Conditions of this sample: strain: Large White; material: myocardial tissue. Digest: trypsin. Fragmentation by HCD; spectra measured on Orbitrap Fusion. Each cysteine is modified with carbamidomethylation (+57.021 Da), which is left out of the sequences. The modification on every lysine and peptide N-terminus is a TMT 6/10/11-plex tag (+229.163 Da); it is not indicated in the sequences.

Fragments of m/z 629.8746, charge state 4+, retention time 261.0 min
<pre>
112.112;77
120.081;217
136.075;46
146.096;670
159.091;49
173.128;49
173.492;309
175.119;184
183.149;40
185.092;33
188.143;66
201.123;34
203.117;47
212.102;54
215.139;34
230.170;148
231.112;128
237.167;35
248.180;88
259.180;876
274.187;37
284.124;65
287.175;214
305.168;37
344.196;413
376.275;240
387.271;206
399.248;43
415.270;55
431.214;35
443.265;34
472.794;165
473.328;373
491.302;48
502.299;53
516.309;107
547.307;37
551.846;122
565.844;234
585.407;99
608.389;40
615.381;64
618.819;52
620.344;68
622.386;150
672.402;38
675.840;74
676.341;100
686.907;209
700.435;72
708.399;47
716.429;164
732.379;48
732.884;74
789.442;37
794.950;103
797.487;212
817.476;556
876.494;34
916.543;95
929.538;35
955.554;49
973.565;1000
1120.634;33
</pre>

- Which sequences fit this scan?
  EKLDSVIEFSIPDALLIR
Confidence: 99%

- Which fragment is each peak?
  immonium F (120.08), y1 (175.12), cleaved tag (230.17), y7++ (399.25), b4++ (472.79), b5++ (516.31), b6++ (565.84), y5 (585.41), b7++ (622.39), b8++ (686.91), y6 (700.44), b10-H2O++ (794.95), y7 (797.49)